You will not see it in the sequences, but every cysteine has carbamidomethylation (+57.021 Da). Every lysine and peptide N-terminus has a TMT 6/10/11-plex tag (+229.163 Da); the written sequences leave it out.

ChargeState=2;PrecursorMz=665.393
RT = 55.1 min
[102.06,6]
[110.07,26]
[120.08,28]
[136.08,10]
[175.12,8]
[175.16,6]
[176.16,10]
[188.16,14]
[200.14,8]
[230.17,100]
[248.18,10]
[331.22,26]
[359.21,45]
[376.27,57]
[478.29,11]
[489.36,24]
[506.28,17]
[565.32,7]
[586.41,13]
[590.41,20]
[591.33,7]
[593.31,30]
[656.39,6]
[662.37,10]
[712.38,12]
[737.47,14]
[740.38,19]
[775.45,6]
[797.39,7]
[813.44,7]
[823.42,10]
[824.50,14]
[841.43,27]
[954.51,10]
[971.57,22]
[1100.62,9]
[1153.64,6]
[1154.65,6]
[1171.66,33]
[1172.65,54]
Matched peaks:
102.06 → imm E
120.08 → imm F
230.17 → cleaved tag
331.22 → a1
359.21 → b1
376.27 → y1
478.29 → a2
489.36 → y2
506.28 → b2
565.32 → a3
590.41 → y3
593.31 → b3
656.39 → parent-H2O^2
712.38 → a4
737.47 → y4
740.38 → b4
813.44 → a5
823.42 → b5-H2O
824.50 → y5
841.43 → b5
954.51 → b6
971.57 → y6
Possible peptides:
* EFSFTLK (confidence 0.99)
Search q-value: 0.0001
From protein: DNA primase small subunit (PRIM1, P49642)
Residues: 44-50
Organism: Homo sapiens
Neutral mass: 1328.771 Da

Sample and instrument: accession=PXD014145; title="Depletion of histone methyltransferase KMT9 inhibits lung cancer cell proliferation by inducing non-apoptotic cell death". Sampled organism(s): Homo sapiens. The sample: strain: A549; material: cells; time: 3 days after transfection; medium: DMEM with 10% fetal calf serum; mixed conditions: siControl and siKMT9alpha knock-down, 4 replicates each. enzyme=trypsin. MS instrument: Q Exactive | fragmentation: HCD.